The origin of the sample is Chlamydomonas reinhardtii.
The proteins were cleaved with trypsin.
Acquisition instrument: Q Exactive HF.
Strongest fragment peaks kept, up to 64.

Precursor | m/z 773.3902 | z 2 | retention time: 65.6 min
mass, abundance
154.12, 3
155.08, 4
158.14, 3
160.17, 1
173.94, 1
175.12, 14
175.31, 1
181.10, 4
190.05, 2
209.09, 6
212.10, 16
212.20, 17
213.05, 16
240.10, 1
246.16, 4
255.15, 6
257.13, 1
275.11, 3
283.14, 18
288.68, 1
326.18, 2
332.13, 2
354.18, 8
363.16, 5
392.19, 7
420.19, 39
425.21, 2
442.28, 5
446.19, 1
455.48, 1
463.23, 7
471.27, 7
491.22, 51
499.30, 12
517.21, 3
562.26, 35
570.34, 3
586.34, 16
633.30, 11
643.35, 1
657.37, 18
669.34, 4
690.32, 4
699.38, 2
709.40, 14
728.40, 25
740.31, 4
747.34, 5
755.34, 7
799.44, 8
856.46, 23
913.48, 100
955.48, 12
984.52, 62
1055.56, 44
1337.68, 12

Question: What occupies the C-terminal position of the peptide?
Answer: Arginine [R].

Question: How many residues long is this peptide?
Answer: 19 residues long.

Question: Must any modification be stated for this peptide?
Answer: Yes. Reportable: cyclisation to pyroglutamate on the N-terminus.

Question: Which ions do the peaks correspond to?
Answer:
m/z 155.08: int PG
m/z 175.12: y_1
m/z 181.10: a_2
m/z 209.09: b_2
m/z 212.10: int PGG
m/z 246.16: y_2
m/z 257.13: int GGAA
m/z 283.14: int PGGA
m/z 354.18: int PGGAA
m/z 363.16: b_4
m/z 392.19: a_5
m/z 420.19: b_5
m/z 442.28: y_4
m/z 463.23: a_6
m/z 491.22: b_6
m/z 499.30: y_5
m/z 562.26: b_7
m/z 586.34: y_6
m/z 633.30: b_8
m/z 657.37: y_7
m/z 690.32: b_9
m/z 728.40: y_8
m/z 747.34: b_10
m/z 799.44: y_9
m/z 856.46: y_10
m/z 913.48: y_11
m/z 984.52: y_12
m/z 1055.56: y_13
m/z 1337.68: y_17

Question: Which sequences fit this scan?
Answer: [-17.0265]-QPPGGAAAGGAAASGPVAR (high)

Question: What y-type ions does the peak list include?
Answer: y1, y2, y4, y5, y6, y7, y8, y9, y10, y11, y12, y13 and y17.

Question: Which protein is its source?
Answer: Uncharacterized protein (CHLRE_14g617050v5, A0A2K3CXN7), residues 1054 to 1072; number of other genes with the same peptide: 1.

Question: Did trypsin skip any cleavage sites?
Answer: There are none.